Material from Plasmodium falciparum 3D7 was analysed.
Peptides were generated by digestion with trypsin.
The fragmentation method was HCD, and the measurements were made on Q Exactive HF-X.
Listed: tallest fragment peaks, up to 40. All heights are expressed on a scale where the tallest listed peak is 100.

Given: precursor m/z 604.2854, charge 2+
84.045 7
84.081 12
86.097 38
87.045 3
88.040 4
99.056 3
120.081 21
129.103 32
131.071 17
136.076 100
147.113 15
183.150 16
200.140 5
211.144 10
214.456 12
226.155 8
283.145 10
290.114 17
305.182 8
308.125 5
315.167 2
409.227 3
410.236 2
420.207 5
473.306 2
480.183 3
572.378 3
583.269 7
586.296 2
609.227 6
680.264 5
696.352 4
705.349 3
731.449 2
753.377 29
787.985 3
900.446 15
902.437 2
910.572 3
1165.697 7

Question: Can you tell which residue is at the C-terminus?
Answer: K, that is, lysine.

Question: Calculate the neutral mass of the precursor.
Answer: M = (m/z − 1.00728) × 2 = 1206.556 Da.

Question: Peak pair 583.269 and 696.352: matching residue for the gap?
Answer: That is a gap of 113.083, so it matches leucine or isoleucine (L/I) (residue mass 113.084).

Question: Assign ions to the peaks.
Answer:
147.11	y1 +K
305.18	y3 +SA
420.21	y4 +D
583.27	y5 +Y
696.35	y6 +L
753.38	y7 +G
900.45	y8 +F
308.13	b3 +GSY
129.10	y1-H2O
200.14	y2-H2O
290.11	b3-H2O
84.08	imm(K-NH3)
86.10	imm(L/I)
88.04	imm(D)
120.08	imm(F)
136.08	imm(Y)

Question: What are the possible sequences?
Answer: {"GSYFGLYDSAK": 0.99}